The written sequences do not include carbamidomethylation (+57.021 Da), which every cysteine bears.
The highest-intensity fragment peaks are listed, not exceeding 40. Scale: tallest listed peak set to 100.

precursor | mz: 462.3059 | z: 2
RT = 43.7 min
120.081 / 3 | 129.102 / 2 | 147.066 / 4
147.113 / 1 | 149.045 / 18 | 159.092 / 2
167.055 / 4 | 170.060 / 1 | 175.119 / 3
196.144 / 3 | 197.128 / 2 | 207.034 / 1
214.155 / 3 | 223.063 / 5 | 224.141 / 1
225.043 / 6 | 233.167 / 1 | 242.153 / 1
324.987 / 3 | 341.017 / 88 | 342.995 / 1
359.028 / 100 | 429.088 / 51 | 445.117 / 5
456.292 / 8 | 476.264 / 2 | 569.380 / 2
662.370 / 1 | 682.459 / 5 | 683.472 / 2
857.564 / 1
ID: QILLPALR [highly likely, 90%]
Modified residues: none
Calculated mass: 922.5964 Da
Explained intensity: 7%
Bond coverage: 4 of 7
Species: Bos taurus
Measured neutral mass: 922.597 Da
Order not shown by the fragments: Q1-I2, P5-L7
Explained peaks:
120.081 / 3 ? | 129.102 / 2 ? | 147.066 / 4 ?
147.113 / 1 ? | 149.045 / 18 ? | 159.092 / 2 ?
167.055 / 4 ? | 170.060 / 1 ? | 175.119 / 3 y1
196.144 / 3 ? | 197.128 / 2 ? | 207.034 / 1 ?
214.155 / 3 a2 | 223.063 / 5 ? | 224.141 / 1 b2-H2O
225.043 / 6 ? | 233.167 / 1 ? | 242.153 / 1 b2
324.987 / 3 ? | 341.017 / 88 ? | 342.995 / 1 ?
359.028 / 100 ? | 429.088 / 51 ? | 445.117 / 5 ?
456.292 / 8 y4 | 476.264 / 2 ? | 569.380 / 2 y5
662.370 / 1 ? | 682.459 / 5 y6 | 683.472 / 2 ?
857.564 / 1 ?

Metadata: The sample was obtained from Bos taurus. The sample: strain: Holstein; material: rumen epithelium. Protease used: trypsin. These are HCD spectra acquired on Q Exactive HF.